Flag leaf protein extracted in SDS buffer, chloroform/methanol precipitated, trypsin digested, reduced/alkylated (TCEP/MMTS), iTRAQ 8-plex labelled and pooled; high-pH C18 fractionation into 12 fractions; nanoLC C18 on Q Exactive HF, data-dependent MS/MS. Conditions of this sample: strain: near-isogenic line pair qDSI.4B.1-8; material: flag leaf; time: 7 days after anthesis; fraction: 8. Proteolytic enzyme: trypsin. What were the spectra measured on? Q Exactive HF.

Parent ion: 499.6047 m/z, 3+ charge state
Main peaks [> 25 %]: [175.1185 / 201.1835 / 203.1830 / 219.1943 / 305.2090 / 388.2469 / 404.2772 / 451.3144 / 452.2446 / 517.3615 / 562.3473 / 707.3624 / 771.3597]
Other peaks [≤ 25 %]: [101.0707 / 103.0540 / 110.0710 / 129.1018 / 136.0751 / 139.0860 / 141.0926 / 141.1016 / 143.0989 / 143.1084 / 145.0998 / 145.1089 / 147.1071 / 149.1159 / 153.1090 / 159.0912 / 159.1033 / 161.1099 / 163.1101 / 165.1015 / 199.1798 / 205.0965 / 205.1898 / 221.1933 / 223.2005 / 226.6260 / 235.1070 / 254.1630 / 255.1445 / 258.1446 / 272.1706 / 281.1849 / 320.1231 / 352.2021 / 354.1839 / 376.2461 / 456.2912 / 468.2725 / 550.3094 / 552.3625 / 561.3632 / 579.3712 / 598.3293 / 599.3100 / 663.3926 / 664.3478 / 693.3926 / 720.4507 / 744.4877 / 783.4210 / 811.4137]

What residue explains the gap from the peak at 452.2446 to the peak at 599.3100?
gap=147.0654; residue=phenylalanine (F); residue mass=147.0684

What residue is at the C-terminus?
K, that is, lysine.

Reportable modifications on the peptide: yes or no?
Affirmative: an iTRAQ 8-plex tag on the N-terminus, oxidation on M1 and an iTRAQ 8-plex tag on K7.

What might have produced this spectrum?
(+304.21)-M(+15.99)FGDFQK(+304.21), very high, 99%

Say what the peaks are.
immonium Q (101.0707), tag ion (305.2090), internal FGD (320.1231), y1 (451.3144), b1 (452.2446), y2-H2O (561.3632), y2-NH3 (562.3473), y2 (579.3712), b2 (599.3100), b4-CH4SO (707.3624), b4 (771.3597)